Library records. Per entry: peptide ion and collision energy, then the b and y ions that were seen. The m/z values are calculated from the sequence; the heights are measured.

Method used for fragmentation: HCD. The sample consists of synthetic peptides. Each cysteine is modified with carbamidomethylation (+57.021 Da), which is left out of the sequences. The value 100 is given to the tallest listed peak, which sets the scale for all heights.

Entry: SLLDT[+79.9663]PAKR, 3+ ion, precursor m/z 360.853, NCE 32
175.119 49 y1
201.123 27 b2
236.156 25 y4 2+
303.214 11 y2
374.251 22 y3
384.176 8 y6 2+
440.718 14 y7 2+
471.304 100 y4
767.345 7 y6

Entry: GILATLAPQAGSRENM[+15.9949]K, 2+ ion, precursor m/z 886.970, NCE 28
147.113 5 y1
171.113 2 b2
284.197 10 b3
355.234 12 b4
456.282 15 b5
567.272 10 y10 2+
569.366 8 b6
602.791 8 y11 2+
640.403 10 b7
659.333 3 y12 2+
709.856 10 y13 2+
745.375 12 y14 2+
801.917 15 y15 2+
813.917 3 b16 2+
837.388 5 y7
908.425 3 y8
1133.537 100 y10
1204.574 30 y11
1317.658 12 y12
1418.706 3 y13

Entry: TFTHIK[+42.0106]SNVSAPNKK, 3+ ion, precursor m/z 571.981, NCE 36
147.113 12 y1
243.655 15 y4 2+
249.123 17 b2
275.208 21 y2
279.174 3 y5 2+
350.171 3 b3
385.713 12 b6 2+
389.251 9 y3
429.229 3 b7 2+
486.303 100 y4
487.230 27 b4
535.785 3 b9 2+
557.341 31 y5
600.314 32 b5
644.373 94 y6
733.410 3 y13 2+
743.441 14 y7
770.420 38 b6
857.452 16 b7
944.516 14 y9
971.495 22 b8
1114.621 3 y10

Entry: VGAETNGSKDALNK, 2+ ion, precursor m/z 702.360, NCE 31
147.113 48 y1
157.097 32 b2
228.134 38 b3
261.156 79 y2
357.177 30 b4
374.240 17 y3
445.277 48 y4
458.225 4 b5
524.275 30 y10 2+
560.304 25 y5
572.286 7 b12 2+
588.796 42 y11 2+
624.315 78 y12 2+
629.307 5 b13 2+
652.826 100 y13 2+
688.399 12 y6
775.431 13 y7
832.452 57 y8
946.495 57 y9
959.443 32 b10
1030.480 43 b11
1047.543 93 y10
1143.564 42 b12
1176.585 14 y11
1247.623 8 y12
1257.607 19 b13

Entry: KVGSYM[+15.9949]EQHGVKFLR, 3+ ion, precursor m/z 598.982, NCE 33
175.119 69 y1
228.171 19 b2
285.192 3 b3
288.203 16 y2
360.232 9 y6 2+
372.224 3 b4
428.761 34 y7 2+
435.271 28 y3
492.791 6 y8 2+
557.312 12 y9 2+
563.366 47 y4
567.256 6 b10 2+
630.830 16 y10 2+
662.435 16 y5
712.361 12 y11 2+
719.456 100 y6
755.877 12 y12 2+
784.388 100 y13 2+
811.365 3 b7
833.922 41 y14 2+
856.515 53 y7
939.424 3 b8
984.574 19 y8
1113.616 12 y9

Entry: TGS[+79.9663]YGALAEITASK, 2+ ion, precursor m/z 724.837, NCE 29
147.113 5 y1
159.076 12 b2
234.145 15 y2
305.182 14 y3
326.075 12 b3
406.230 33 y4
416.742 2 y8 2+
519.314 21 y5
562.303 3 y11 2+
648.356 33 y6
674.313 3 y13 2+
719.393 83 y7
832.477 67 y8
903.515 48 y9
960.536 100 y10
1043.444 1 b10
1123.599 18 y11
1290.598 2 y12

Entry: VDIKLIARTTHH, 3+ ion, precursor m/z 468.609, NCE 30
156.077 100 y1
215.103 24 b2
248.119 1 y4 2+
293.136 3 y2
328.187 3 b3
361.688 3 y6 2+
418.230 13 y7 2+
474.772 56 y8 2+
538.820 73 y9 2+
569.366 3 b5
595.362 43 y10 2+
624.875 27 b11 2+
651.332 2 y5
652.875 47 y11 2+
722.369 9 y6
835.453 10 y7
948.537 10 y8
1111.683 2 b10

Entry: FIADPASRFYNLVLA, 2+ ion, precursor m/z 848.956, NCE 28
203.139 33 y2
261.160 45 b2
302.207 5 y3
332.197 12 b3
447.224 29 b4
584.793 6 b10 2+
641.814 100 b11 2+
698.356 98 b12 2+
747.891 22 b13 2+
804.433 6 b14 2+
858.447 5 b8
1005.515 6 b9
1082.599 3 y9
1168.579 12 b10
1250.689 31 y11
1282.621 20 b11
1365.716 8 y12
1395.706 26 b12
1436.753 13 y13
1494.774 25 b13

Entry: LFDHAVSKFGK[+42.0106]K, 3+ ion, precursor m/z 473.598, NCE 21
147.113 2 y1
261.160 16 b2
325.205 1 y5 2+
368.721 2 y6 2+
374.240 6 y3
376.187 2 b3
449.743 7 b8 2+
453.774 4 y8 2+
521.308 17 y4
522.303 21 y9 2+
523.277 2 b9 2+
579.817 100 y10 2+
584.283 1 b5
649.403 1 y5
653.351 76 y11 2+
683.351 6 b6
736.435 4 y6
770.383 5 b7
906.541 2 y8

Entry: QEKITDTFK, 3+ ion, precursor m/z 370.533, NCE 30
147.113 100 y1
198.118 4 y3 2+
258.108 4 b2
294.181 82 y2
306.155 5 y5 2+
386.203 37 b3
395.229 73 y3
426.745 6 y7 2+
499.287 8 b4
510.256 79 y4
600.335 3 b5
611.304 71 y5
724.388 23 y6

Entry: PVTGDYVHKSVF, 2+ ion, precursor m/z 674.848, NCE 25
166.086 5 y1
197.128 55 b2
265.155 6 y2
298.176 18 b3
352.187 2 y3
355.198 3 b4
470.225 14 b5
480.282 15 y4
499.259 21 b9 2+
526.264 1 y9 2+
542.775 42 b10 2+
576.788 37 y10 2+
592.309 100 b11 2+
617.341 20 y5
626.322 11 y11 2+
633.288 6 b6
716.409 6 y6
732.356 8 b7
869.415 10 b8
879.472 7 y7
994.499 3 y8
997.510 7 b9
1051.521 12 y9
1084.542 2 b10
1152.568 48 y10
1251.637 4 y11